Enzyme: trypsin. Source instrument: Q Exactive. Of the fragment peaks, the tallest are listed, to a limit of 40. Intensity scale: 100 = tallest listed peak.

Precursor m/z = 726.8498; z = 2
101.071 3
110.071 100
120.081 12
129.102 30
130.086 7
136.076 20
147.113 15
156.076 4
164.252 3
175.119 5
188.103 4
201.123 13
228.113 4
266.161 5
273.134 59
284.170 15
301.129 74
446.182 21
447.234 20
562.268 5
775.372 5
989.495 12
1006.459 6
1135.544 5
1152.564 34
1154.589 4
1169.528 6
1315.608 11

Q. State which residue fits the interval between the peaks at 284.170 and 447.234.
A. gap=163.064; residue=tyrosine (Y); residue mass=163.063

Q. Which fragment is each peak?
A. {"147.113": "y1", "284.170": "y2", "447.234": "y3", "989.495": "y8", "1152.564": "y9", "301.129": "b2", "1006.459": "b8", "1169.528": "b9", "129.102": "y1-H2O", "130.086": "y1-NH3", "266.161": "y2-H2O", "1135.544": "y9-NH3", "446.182": "b3-H2O", "273.134": "a2", "201.123": "internal SL", "110.071": "immonium H", "136.076": "immonium Y"}

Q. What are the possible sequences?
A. HYYSLNIDYHK
Confidence in the match: almost certain

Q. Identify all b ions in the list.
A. b2, b8 and b9.

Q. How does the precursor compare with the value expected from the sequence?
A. Since the calculated m/z is 726.8490, the error works out to +1.2 ppm.

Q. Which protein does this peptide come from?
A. Ubiquitin carboxyl-terminal hydrolase RPN11 (RPN11, P43588), residues 195 to 205.

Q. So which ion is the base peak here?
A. The peak at m/z 110.071 is assigned to immonium H, which represents the immonium ion of histidine.